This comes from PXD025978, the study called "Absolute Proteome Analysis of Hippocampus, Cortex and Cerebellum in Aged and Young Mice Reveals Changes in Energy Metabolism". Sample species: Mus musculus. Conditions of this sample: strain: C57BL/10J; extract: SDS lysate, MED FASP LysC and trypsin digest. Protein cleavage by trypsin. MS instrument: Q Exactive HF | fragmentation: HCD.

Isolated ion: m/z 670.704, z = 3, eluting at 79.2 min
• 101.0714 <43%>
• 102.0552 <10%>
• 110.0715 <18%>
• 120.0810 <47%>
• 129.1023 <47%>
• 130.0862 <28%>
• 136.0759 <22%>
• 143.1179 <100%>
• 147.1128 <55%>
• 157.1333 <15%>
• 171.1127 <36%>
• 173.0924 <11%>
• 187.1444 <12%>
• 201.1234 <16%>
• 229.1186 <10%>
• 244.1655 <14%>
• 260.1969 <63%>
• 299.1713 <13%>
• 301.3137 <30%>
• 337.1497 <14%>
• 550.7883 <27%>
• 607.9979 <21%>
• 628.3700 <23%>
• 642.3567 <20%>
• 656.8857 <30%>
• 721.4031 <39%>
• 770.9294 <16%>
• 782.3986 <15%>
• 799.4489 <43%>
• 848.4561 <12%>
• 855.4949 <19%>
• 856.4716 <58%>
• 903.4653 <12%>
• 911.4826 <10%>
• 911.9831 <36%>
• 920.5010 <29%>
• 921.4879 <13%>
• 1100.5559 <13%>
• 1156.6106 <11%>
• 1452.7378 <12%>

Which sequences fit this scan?
- GLQNGVEGLRLIQQEDIK	0.99

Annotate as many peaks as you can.
147.1128 [y1] | 260.1969 [y2] | 628.3700 [y10++] | 656.8857 [y11++] | 721.4031 [y12++] | 799.4489 [y14++] | 856.4716 [y15++] | 920.5010 [y16++] | 171.1127 [b2] | 299.1713 [b3] | 129.1023 [y1-H2O] | 130.0862 [y1-NH3] | 911.9831 [y16-NH3++] | 143.1179 [a2] | 201.1234 [int. VE-CO] | 229.1186 [int. VE] | 101.0714 [imm(Q)] | 102.0552 [imm(E)]

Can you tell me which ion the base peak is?
mz=143.1179; ion=a2; description=the first 2 residues (GL), charge 1+, minus CO

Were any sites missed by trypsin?
No cut occurred after R10, so the count is 1.